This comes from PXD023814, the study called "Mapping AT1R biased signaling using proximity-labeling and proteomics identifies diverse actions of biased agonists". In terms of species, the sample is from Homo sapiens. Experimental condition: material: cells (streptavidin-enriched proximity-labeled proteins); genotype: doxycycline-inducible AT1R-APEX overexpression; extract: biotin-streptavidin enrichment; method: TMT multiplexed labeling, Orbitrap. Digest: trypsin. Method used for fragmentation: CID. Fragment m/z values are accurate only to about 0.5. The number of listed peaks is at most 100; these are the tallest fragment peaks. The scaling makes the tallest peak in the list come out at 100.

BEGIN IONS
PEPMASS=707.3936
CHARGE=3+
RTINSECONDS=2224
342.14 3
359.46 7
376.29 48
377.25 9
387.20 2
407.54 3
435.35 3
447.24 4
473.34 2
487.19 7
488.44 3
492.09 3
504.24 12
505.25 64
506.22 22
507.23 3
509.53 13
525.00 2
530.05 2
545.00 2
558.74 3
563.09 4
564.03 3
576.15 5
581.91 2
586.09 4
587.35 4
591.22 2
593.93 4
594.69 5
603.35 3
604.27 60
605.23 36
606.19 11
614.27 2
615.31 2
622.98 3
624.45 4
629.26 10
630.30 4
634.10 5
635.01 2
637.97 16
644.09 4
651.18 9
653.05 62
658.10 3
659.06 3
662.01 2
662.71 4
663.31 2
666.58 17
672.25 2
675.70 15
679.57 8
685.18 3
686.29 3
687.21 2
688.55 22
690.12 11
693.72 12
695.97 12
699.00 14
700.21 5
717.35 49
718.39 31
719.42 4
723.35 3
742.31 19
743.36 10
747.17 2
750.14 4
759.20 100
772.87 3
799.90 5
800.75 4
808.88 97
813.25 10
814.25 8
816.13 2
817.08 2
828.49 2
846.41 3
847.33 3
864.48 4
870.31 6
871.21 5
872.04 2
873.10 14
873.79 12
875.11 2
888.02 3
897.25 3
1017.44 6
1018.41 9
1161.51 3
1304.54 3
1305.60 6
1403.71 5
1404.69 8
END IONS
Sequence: [TMT6plex]-NADVIAGFDDGVIVEK[TMT6plex]
Reliability: confident, 99%
Mods: a TMT 6/10/11-plex tag on the N-terminus and a TMT 6/10/11-plex tag on K16 | Formula: C89[13C]8H156N20[15N]2O30 | Monoisotopic mass: 2119.1567 Da | Explained intensity: 60% | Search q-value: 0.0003 | Protein's organism: Homo sapiens | Measured neutral mass: 2119.159 Da
Peaks accounted for: 376.29 = y1 +K[TMT6plex], 505.25 = y2 +E, 604.27 = y3 +V, 717.35 = y4 +I, 690.12 = y11^2, 530.05 = b3 +[TMT6plex]-NAD, 629.26 = b4 +V, 742.31 = b5 +I, 813.25 = b6 +A, 870.31 = b7 +G, 1017.44 = b8 +F, 509.53 = b8^2, 1304.54 = b11 +DDG, 653.05 = b11^2, 1403.71 = b12 +V, 759.20 = b13^2 +I, 808.88 = b14^2 +V, 873.10 = b15^2 +E, 487.19 = y2-H2O, 387.20 = a2, 693.72 = b12-H2O^2 or b12-NH3^2, 377.25 = y1 13C, 506.22 = y2 13C, 630.30 = b4 13C, 743.36 = b5 13C